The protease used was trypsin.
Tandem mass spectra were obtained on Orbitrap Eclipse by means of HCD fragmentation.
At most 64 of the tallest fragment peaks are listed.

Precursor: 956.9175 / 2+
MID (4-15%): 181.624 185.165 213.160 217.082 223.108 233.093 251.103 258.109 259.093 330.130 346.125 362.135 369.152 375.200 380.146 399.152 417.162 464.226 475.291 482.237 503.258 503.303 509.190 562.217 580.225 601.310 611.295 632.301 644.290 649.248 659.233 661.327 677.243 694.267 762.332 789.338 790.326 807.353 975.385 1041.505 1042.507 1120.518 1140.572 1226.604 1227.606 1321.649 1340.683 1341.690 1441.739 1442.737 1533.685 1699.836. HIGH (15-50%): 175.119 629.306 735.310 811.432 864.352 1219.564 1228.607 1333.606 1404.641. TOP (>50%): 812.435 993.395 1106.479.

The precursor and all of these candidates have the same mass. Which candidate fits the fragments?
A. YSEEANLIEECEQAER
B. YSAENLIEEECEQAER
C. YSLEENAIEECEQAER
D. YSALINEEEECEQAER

Best fit: A

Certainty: almost certain, 99%
Ion assignments:
y8 993.395
y9 1106.479
y11 1333.606
y10 1219.564
y7 864.352
y12 1404.641
y1 175.119
y6 735.310
b7 807.353
b3-H2O 362.135
b6-NH3 677.243
y13 1533.685
y3 375.200
internal-SEE 346.125
b2-H2O 233.093
y8-H2O 975.385
b7-NH3 790.326
b4 509.190
y4 503.258
y5 632.301
b2 251.103
b6 694.267
a2 223.108
internal-EE 259.093
internal-SEEA 417.162
b5-H2O 562.217
internal-EEA 330.130
internal-SE 217.082
internal-EQ 258.109
b5 580.225
b7-H2O 789.338
b3 380.146